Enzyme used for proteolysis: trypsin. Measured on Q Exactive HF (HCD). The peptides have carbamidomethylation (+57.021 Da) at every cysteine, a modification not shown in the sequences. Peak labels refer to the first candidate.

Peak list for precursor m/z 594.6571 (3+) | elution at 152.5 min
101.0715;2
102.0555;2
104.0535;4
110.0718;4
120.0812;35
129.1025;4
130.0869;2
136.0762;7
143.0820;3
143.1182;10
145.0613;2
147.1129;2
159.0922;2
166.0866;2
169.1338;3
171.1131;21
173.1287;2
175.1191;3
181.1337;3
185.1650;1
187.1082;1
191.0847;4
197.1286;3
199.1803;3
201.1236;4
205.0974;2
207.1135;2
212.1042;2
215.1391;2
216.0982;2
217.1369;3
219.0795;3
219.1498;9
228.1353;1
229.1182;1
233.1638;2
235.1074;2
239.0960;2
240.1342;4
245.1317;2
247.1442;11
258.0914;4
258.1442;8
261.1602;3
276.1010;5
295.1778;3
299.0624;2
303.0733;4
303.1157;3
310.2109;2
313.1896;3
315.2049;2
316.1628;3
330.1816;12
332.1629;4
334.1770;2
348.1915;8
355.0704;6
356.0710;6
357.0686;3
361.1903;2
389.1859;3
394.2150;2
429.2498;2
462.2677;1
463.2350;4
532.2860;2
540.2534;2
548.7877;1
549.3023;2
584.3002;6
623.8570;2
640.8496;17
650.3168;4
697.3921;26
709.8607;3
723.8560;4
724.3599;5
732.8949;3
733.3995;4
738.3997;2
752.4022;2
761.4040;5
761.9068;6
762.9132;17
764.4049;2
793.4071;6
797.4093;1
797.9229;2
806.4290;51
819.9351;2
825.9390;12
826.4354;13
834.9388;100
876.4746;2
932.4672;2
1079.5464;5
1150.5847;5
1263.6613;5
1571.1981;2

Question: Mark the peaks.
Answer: y1 +F (166.0866), y6 (793.4071), y8 2+ +FR (548.7877), y10 2+ +LA (640.8496), y11 2+ +I (697.3921), y12 2+ +M (762.9132), y13 2+ +S (806.4290), y14 2+ +G (834.9388), b2 +LG (171.1131), b3 +S (258.1442), b4 +M (389.1859), y7-NH3 (932.4672), y8-NH3 (1079.5464), y9-NH3 (1150.5847), y10-NH3 (1263.6613), y13-NH3 2+ (797.9229), y14-H2O 2+ (825.9390), b3-H2O (240.1342), a2 (143.1182), a4 (361.1903), internal GS (145.0613), internal SM-CO (191.0847), internal PN (212.1042), internal MI-CO (217.1369), internal SM (219.0795), internal MI (245.1317), internal GSM-H2O (258.0914), internal GSM (276.1010), internal SMI (332.1629), imm. M (104.0535), imm. F (120.0812), imm. Y (136.0762), y14-H2O 2+ 13C (826.4354)

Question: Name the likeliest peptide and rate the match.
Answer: LGSMILAFRPRPNYF
How sure: confident

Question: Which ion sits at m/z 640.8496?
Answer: The m/z 640.8496 peak is y10 2+, meaning the last 10 residues (LAFRPRPNYF), charge 2+.

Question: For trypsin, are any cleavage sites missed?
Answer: Zero.

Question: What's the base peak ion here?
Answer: m/z 834.9388 = y14 2+; the last 14 residues (GSMILAFRPRPNYF), charge 2+.